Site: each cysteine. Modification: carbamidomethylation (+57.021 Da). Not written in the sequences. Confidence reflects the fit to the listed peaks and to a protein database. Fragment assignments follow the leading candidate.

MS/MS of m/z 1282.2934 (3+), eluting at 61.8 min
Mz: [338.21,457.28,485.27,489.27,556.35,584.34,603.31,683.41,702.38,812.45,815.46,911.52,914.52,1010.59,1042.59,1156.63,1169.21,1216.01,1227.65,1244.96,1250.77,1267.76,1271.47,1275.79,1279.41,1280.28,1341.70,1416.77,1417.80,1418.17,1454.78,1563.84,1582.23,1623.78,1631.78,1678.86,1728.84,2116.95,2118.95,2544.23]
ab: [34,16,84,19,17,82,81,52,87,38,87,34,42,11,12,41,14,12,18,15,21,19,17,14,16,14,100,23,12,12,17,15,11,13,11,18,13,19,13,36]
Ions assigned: 489.27 (y4), 603.31 (y5), 702.38 (y6), 815.46 (y7), 914.52 (y8), 1042.59 (y9), 1156.63 (y10), 1227.65 (y11), 1341.70 (y12), 1454.78 (y13), 1728.84 (y16), 338.21 (b3), 485.27 (b4), 584.34 (b5), 683.41 (b6), 812.45 (b7), 911.52 (b8), 1010.59 (b9), 1416.77 (b12), 1563.84 (b13), 1678.86 (b14), 2116.95 (b17), 457.28 (a4), 556.35 (a5)
Proposed sequence: (pyro)-QLLFVVEVVDKYFDCYDGGCINANQVIVNNLDK
Match confidence: high, 99%
Elemental formula: C172H262N42O54S2; Monoisotopic mass: 3843.8488 Da; Mass error: +2.5 ppm; Explained intensity: 79%; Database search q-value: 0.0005

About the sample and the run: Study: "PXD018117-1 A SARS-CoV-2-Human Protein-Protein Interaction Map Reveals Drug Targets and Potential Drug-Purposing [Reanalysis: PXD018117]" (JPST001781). The digest was prepared with trypsin. These spectra were measured on Q Exactive Plus.